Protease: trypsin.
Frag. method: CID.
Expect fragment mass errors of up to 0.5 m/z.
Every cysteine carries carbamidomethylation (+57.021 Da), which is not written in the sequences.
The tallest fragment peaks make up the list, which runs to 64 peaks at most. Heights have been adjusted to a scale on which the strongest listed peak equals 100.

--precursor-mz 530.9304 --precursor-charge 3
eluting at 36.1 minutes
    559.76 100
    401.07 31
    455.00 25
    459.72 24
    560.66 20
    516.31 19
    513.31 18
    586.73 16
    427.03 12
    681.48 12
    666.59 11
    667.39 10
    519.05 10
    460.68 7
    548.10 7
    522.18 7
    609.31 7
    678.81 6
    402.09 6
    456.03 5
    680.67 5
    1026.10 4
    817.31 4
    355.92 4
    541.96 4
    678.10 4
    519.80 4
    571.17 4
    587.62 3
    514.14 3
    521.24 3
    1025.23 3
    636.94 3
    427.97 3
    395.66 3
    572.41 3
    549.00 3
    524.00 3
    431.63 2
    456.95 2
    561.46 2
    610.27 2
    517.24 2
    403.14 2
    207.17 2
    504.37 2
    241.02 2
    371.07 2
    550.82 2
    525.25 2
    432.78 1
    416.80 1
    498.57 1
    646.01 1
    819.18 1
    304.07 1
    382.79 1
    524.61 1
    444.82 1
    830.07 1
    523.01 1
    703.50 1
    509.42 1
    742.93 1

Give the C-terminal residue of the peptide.
R = arginine.

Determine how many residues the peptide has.
It has 14 residues.

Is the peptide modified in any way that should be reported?
No, none to report.

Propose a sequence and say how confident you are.
EEDVSLGANKFPER
Confidence: near certain
Other candidates: none in contention

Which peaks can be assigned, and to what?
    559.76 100 [y_10^2+]
    401.07 31 [y_3]
    455.00 25 [b_4-H2O]
    459.72 24 [y_8^2+]
    560.66 20 [?]
    516.31 19 [y_9^2+]
    513.31 18 [b_10-H2O^2+]
    586.73 16 [b_11-H2O^2+]
    427.03 12 [?]
    681.48 12 [?]
    666.59 11 [y_12^2+]
    667.39 10 [?]
    519.05 10 [?]
    460.68 7 [?]
    548.10 7 [y_4]
    522.18 7 [b_10^2+]
    609.31 7 [y_11^2+]
    678.81 6 [?]
    402.09 6 [y_3 isotope]
    456.03 5 [b_4-H2O isotope]
    680.67 5 [?]
    1026.10 4 [?]
    817.31 4 [?]
    355.92 4 [b_3-H2O]
    541.96 4 [?]
    678.10 4 [?]
    519.80 4 [?]
    571.17 4 [?]
    587.62 3 [?]
    514.14 3 [?]
    521.24 3 [?]
    1025.23 3 [?]
    636.94 3 [?]
    427.97 3 [?]
    395.66 3 [y_6^2+]
    572.41 3 [?]
    549.00 3 [y_4 isotope]
    524.00 3 [?]
    431.63 2 [?]
    456.95 2 [?]
    561.46 2 [?]
    610.27 2 [?]
    517.24 2 [?]
    403.14 2 [?]
    207.17 2 [?]
    504.37 2 [?]
    241.02 2 [?]
    371.07 2 [?]
    550.82 2 [?]
    525.25 2 [?]
    432.78 1 [?]
    416.80 1 [?]
    498.57 1 [?]
    646.01 1 [?]
    819.18 1 [?]
    304.07 1 [?]
    382.79 1 [?]
    524.61 1 [?]
    444.82 1 [?]
    830.07 1 [?]
    523.01 1 [?]
    703.50 1 [?]
    509.42 1 [?]
    742.93 1 [?]

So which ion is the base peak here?
The signal at m/z 559.76 corresponds to y_10^2+, namely the last 10 residues (SLGANKFPER), charge 2+.

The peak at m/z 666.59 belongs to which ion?
The signal at m/z 666.59 corresponds to y_12^2+, namely the last 12 residues (DVSLGANKFPER), charge 2+.

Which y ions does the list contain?
y3, y4, y6, y8, y9, y10, y11 and y12.